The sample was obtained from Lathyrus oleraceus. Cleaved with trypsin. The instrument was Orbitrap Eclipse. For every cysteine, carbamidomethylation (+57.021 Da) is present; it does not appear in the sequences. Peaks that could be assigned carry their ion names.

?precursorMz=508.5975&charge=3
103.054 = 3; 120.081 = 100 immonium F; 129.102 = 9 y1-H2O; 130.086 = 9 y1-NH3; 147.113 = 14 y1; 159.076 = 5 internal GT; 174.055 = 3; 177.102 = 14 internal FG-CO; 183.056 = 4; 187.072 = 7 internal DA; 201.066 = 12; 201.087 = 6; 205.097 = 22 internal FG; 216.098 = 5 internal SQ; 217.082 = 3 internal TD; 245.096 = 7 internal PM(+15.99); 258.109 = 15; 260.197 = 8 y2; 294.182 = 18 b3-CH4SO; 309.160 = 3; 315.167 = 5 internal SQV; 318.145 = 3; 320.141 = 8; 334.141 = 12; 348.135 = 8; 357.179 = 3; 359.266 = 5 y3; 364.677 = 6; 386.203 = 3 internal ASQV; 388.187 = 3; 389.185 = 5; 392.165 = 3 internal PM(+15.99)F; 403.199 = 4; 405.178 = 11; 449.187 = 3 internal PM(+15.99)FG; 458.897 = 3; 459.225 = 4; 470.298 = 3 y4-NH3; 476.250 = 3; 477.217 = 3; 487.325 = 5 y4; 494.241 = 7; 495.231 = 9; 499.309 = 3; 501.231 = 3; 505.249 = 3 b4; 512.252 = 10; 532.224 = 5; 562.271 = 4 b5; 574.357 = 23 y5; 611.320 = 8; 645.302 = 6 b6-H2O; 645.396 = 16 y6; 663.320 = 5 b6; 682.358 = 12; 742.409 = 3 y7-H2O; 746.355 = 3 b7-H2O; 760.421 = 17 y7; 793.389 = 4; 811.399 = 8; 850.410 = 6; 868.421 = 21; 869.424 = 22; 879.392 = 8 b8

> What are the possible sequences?
LPM(+15.99)FGTTDASQVLK
Assignment confidence: 0.99

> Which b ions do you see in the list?
b4, b5, b6 and b8.

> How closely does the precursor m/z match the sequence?
The calculated value is m/z 508.5973, and the resulting error is +0.4 ppm.